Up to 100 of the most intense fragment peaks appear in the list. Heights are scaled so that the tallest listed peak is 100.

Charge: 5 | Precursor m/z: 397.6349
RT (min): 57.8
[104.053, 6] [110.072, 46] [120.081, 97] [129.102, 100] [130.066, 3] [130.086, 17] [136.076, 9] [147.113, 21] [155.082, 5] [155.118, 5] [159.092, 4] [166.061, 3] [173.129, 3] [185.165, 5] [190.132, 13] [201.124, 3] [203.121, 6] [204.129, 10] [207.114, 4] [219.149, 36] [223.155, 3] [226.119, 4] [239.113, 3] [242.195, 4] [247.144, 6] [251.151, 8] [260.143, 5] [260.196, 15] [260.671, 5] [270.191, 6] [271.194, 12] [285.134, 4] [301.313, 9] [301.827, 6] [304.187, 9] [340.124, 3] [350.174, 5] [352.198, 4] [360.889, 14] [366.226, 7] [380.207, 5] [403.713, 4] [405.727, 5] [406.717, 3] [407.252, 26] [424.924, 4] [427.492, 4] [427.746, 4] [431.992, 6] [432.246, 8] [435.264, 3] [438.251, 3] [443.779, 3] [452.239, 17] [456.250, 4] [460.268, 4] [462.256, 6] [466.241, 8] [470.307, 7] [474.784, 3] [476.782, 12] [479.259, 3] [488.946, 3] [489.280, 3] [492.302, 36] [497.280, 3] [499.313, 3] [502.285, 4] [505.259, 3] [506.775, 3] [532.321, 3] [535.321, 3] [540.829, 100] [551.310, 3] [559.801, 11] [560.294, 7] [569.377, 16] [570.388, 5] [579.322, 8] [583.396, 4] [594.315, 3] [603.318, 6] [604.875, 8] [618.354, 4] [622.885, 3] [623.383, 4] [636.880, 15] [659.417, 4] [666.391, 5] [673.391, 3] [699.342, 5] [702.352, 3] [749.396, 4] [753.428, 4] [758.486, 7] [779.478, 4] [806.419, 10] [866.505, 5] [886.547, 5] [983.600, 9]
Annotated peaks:
  110.072 immonium H
  129.102 y1-H2O
  130.086 y1-NH3
  147.113 y1
  204.129 b3^2
  242.195 a2
  260.196 y2
  260.671 b4^2
  270.191 b2
  304.187 b5^2
  407.252 b3
  424.924 b11^3
  462.256 y4
  488.946 y13^3
  489.280 y13^3 isotope
  636.880 b11^2
Proposed peptides: {"RLHLSPVRLAELHSDLK": "high"}
Mods: none
Formula: C88H150N28O24
Protein match: Alpha-2-macroglobulin receptor-associated protein (Lrpap1, P55302)
Location: 71-87
Taxon: Mus musculus
Likely co-fragmented peptide: FVMKPPQVVRVGTK [z=4] - b2 247.144, y6 659.417, y7 758.486, y8 886.547, y9 983.600

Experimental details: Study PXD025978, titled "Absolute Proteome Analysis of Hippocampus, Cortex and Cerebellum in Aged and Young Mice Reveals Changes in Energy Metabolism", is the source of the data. The sample is from Mus musculus. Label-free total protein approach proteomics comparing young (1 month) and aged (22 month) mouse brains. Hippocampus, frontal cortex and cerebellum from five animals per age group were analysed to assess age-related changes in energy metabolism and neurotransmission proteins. Recorded for this sample: strain: C57BL/10J; extract: SDS lysate, MED FASP LysC and trypsin digest. Enzymatic digestion was performed using trypsin. Note that the data were acquired on Q Exactive HF with HCD fragmentation.